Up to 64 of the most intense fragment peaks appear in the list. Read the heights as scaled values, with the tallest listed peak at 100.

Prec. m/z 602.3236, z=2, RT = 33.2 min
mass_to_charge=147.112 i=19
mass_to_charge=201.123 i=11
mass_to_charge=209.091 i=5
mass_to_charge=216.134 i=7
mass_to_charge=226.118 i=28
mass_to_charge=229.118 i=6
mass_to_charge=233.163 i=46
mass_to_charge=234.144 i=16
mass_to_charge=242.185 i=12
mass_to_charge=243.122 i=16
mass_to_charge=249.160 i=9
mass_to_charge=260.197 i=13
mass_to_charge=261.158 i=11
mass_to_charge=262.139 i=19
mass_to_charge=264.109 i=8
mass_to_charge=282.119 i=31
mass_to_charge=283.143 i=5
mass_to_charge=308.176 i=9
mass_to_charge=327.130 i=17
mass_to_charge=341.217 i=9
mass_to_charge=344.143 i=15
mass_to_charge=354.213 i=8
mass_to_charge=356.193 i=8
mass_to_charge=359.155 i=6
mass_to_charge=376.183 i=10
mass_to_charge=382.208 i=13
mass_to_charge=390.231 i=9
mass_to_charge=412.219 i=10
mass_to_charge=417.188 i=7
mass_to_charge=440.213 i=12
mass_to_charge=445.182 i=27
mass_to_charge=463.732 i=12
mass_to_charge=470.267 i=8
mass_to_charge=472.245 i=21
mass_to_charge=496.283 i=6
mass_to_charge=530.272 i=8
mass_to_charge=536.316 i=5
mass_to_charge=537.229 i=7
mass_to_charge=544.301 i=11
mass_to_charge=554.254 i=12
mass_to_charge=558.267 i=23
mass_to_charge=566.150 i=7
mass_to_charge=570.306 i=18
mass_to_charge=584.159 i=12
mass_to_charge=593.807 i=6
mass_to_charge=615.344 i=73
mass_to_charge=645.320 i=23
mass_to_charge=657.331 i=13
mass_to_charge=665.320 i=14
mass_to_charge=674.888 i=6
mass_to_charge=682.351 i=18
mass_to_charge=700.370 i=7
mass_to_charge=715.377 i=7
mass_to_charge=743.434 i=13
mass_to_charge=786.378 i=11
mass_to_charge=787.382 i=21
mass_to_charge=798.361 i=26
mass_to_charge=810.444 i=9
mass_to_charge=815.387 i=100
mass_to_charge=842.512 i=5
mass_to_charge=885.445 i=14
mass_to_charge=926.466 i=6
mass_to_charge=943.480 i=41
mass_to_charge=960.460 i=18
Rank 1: FLKPDNLNKD
Match confidence: 95%
Mass error: +2.6 ppm
Matched intensity: 37%
Protein: (thale cress) hypothetical protein (At5g27760, A0A178UJ07)
Position in protein: 87-96
Taxon: Arabidopsis thaliana
Residues the ladder does not order: F1-L2, P4-N6, K9-D10
What each peak is: y2 = 262.139; y3 = 376.183; y7 = 815.387; y8 = 943.480; y8++ = 472.245; b2 = 261.158; b6 = 715.377; y3-NH3 = 359.155; y7-NH3 = 798.361; y8-NH3++ = 463.732; b7-H2O = 810.444; a2 = 233.163; precursor-NH3++ = 593.807; internal PDN = 327.130; internal PDNL = 440.213; internal PDNLN = 554.254; internal PDNLNK = 682.351

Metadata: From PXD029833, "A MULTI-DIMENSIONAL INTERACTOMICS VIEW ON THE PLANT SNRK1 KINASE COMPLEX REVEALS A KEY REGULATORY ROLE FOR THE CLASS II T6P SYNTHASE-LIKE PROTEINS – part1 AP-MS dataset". The sample is from Arabidopsis thaliana. Protease: trypsin.